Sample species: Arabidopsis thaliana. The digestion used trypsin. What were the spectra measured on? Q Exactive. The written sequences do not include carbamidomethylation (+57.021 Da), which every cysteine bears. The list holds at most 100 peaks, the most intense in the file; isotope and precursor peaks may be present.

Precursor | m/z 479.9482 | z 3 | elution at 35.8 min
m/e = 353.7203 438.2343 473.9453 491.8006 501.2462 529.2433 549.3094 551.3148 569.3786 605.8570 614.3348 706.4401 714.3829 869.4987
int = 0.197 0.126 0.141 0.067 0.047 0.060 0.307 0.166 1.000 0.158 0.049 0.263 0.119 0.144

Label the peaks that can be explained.
569.3786 [y5], 706.4401 [y6 +H], 353.7203 [y6++], 869.4987 [y7 +Y], 491.8006 [y8++ +L], 549.3094 [y9++ +D], 605.8570 [y10++ +I], 438.2343 [b4-H2O], 551.3148 [b5-H2O], 714.3829 [b6-H2O], 473.9453 [parent-H2O+++], 529.2433 [int. DLYH]

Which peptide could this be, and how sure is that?
QVIDLYHPLALR [0.99]